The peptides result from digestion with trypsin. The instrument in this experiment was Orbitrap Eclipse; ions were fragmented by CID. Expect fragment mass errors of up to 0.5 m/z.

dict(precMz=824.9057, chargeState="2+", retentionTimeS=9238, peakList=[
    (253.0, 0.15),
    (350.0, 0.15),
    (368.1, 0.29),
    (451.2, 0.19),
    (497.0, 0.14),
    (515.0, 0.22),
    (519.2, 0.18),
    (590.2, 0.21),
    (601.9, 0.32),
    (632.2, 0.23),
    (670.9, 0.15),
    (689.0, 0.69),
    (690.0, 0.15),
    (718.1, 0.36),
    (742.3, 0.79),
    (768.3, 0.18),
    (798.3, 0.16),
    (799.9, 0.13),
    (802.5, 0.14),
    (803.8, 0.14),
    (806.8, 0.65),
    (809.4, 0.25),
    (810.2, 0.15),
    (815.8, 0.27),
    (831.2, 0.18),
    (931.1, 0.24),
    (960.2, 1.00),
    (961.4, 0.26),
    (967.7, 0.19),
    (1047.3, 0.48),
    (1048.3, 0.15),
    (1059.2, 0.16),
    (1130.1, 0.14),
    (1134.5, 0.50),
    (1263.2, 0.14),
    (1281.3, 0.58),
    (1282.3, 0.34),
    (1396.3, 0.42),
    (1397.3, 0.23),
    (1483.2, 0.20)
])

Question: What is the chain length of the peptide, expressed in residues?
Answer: Its length is 12 residues.

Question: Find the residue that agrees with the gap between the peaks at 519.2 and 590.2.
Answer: The gap comes to 71.0. The residue that fits is alanine (A), residue mass 71.0.

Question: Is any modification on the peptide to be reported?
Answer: Yes, modified as follows: a TMTpro tag on the N-terminus and oxidation on M12.

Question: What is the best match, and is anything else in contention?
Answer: [+304.2071]-TLAQLESSFDSM[+15.9949] (firm)

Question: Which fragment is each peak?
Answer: 253.0 y2 | 368.1 y3 | 497.0 y4-H2O | 515.0 y4 | 519.2 b2 | 590.2 b3 | 601.9 y5 | 670.9 y6-H2O | 689.0 y6 | 690.0 y6 13C | 718.1 b4 | 815.8 prec-H2O++ | 831.2 b5 | 931.1 y8 | 960.2 b6 | 961.4 b6 13C | 1047.3 b7 | 1048.3 b7 13C | 1059.2 y9 | 1130.1 y10 | 1134.5 b8 | 1263.2 b9-H2O | 1281.3 b9 | 1282.3 b9 13C | 1396.3 b10 | 1397.3 b10 13C

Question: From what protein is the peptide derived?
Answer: Gene 30 protein (30, Q38423), residues 157 to 168.

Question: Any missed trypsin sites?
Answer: No, none.

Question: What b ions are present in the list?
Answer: b2, b3, b4, b5, b6, b7, b8, b9 and b10.

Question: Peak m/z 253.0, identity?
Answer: The peak at m/z 253.0 is the ion y2, which here means the last 2 residues (SM), charge 1+.